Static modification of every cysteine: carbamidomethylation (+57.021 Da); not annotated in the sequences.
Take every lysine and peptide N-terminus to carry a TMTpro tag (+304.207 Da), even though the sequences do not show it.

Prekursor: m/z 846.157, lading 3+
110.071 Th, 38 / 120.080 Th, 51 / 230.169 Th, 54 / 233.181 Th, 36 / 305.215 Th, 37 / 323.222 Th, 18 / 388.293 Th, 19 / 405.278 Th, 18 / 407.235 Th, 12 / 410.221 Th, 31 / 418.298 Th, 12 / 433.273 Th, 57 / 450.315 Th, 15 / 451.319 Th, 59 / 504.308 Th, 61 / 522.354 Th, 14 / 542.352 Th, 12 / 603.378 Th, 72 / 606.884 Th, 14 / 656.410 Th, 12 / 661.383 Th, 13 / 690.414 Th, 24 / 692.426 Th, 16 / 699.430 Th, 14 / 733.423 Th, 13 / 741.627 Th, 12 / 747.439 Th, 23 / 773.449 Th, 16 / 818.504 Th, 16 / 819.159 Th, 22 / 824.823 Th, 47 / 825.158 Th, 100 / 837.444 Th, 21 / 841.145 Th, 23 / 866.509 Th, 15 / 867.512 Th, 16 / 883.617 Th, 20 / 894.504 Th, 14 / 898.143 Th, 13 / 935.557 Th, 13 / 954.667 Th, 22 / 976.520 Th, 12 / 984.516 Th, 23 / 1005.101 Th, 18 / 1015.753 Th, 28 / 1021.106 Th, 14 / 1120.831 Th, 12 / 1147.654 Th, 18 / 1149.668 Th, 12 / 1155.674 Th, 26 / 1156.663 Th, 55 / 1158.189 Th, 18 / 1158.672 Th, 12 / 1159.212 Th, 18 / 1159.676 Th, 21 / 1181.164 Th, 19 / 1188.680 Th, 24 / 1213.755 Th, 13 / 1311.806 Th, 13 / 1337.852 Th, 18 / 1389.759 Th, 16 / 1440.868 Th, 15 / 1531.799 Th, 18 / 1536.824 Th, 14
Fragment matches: y1+ +K 451.319, y2+ +K 883.617, y3+ +A 954.667, y4++ +E 542.352, y5++ +E 606.884, y6+ +V 1311.806, y6++ 656.410, b1+ +Q 433.273, b2+ +A 504.308, b3+ +V 603.378, b4+ +S 690.414, b5+ +M[Oxidation] 837.444, b6+ +F 984.516, b5-CH4SO+ 773.449, a1+ 405.278, parent-CH4SO+++ 824.823, imm. F 120.080, whole tag 305.215, parent-CH4SO+++ isotope 825.158
Match: QAVSM[Oxidation]FLGAVEEAKK - 0.99
Modified residues: oxidation on M5 | Elemental formula: C95[13C]21H193N21[15N]6O32S | Monoisotopic mass: 2535.4552 Da | Cleavages seen: 12 of 14 | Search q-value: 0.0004 | Species: Homo sapiens

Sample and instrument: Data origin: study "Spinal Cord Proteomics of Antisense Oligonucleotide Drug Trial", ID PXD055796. Species of origin: Homo sapiens. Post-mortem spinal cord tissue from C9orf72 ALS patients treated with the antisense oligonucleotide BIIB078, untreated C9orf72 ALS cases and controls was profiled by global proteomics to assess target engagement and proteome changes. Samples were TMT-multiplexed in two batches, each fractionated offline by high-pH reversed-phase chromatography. The proteins were cleaved with trypsin. The spectra come from Orbitrap Astral, and fragmentation was by HCD.